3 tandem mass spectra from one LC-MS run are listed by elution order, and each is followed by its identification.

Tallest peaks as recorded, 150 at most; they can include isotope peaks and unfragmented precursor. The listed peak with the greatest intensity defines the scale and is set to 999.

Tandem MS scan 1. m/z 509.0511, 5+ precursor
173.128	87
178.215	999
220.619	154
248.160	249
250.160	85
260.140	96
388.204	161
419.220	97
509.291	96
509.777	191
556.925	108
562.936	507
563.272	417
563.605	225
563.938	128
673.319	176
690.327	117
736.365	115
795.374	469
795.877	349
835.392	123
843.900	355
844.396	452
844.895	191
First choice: MKQPPATTPPFK[GG]THC[Carbamidomethyl]QEAETK
Confidence in the match: strong
Runners-up: -
PTMs: a diglycine remnant of ubiquitin on K12 and carbamidomethylation on C15
Formula: C109H173N31O35S2
Error: +1.5 ppm
Species: Homo sapiens
Precursor neutral mass: 2540.219 Da
Residues the ladder does not order: M1-K2, P4-T8, P10-F11, K12-E19, T20-K21
Explained peaks:
m/z 248.16: y2
m/z 260.14: b2
m/z 388.20: b3
m/z 419.22: b8-H2O²⁺
m/z 562.94: y13³⁺
m/z 563.27: y13³⁺ M+1
m/z 563.61: y13³⁺ M+2
m/z 563.94: y13³⁺ M+3
m/z 673.32: y10²⁺
m/z 795.37: y12²⁺
m/z 795.88: y12²⁺ M+1
m/z 835.39: y13-NH3²⁺
m/z 843.90: y13²⁺
m/z 844.40: y13²⁺ M+1
m/z 844.90: y13²⁺ M+2

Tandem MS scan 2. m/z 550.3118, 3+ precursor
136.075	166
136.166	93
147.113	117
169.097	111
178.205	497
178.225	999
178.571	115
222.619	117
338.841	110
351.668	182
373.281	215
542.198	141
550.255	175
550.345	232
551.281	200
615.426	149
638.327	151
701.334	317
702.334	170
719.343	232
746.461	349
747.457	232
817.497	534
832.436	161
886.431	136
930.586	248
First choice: KQNNFSLAMK[GG]LLK
Confidence in the match: very strong
Runners-up: -
PTMs: a diglycine remnant of ubiquitin on K10
Formula: C73H125N21O20S
Error: +0.3 ppm
Species: Homo sapiens
Precursor neutral mass: 1647.914 Da
Residues the ladder does not order: K1-S6
Explained peaks:
m/z 147.11: y1
m/z 351.67: b6-NH3²⁺
m/z 373.28: y3
m/z 615.43: y4
m/z 701.33: b6-H2O
m/z 702.33: b6-H2O M+1
m/z 719.34: b6
m/z 746.46: y5
m/z 817.50: y6
m/z 832.44: b7
m/z 886.43: b8-NH3
m/z 930.59: y7

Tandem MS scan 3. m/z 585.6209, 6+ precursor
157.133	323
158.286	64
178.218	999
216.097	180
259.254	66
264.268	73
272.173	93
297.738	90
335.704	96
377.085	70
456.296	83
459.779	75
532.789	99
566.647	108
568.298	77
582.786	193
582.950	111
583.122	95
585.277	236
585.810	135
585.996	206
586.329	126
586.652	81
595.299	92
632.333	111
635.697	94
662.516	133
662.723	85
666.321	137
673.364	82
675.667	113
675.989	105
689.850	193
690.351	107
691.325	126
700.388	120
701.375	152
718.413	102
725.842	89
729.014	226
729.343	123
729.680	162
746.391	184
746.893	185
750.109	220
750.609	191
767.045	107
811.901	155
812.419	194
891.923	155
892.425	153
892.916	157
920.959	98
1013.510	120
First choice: ALTNLPHTDFTLC[Carbamidomethyl]K[GG]C[Carbamidomethyl]MIDQAHQEERPIR
Confidence in the match: strong
Runners-up: -
PTMs: carbamidomethylation on C13, a diglycine remnant of ubiquitin on K14 and carbamidomethylation on C15
Formula: C148H238N46O47S3
Error: +0.2 ppm
Species: Homo sapiens
Precursor neutral mass: 3507.682 Da
Residues the ladder does not order: A1-L12, H21-E23, E24-R28
Explained peaks:
m/z 157.13: a2
m/z 335.70: y5²⁺
m/z 532.79: y8²⁺
m/z 568.30: y9²⁺
m/z 582.79: precursor-NH3⁶⁺
m/z 582.95: precursor-NH3⁶⁺ M+1
m/z 583.12: precursor-NH3⁶⁺ M+2
m/z 632.33: y10²⁺
m/z 675.67: y15³⁺
m/z 689.85: y11²⁺
m/z 690.35: y11²⁺ M+1
m/z 729.01: y16³⁺
m/z 729.34: y16³⁺ M+1
m/z 729.68: y16³⁺ M+2
m/z 746.39: y12²⁺
m/z 746.89: y12²⁺ M+1
m/z 811.90: y13²⁺
m/z 891.92: y14²⁺
m/z 892.43: y14²⁺ M+1

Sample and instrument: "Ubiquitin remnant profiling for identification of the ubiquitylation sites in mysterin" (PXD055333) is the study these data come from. The sample originates from Homo sapiens. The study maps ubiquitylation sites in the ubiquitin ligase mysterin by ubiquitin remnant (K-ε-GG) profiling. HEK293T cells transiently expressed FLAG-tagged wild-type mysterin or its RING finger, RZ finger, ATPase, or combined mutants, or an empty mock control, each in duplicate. Recorded for this sample: strain: HEK293T; material: cells; genotype: mysterin ATPase mutant (K2426A/K2775A) overexpression; extract: K-ε-GG ubiquitin remnant peptide enrichment. Peptides were generated by digestion with trypsin. Instrument: Orbitrap Fusion Lumos; fragmentation: HCD.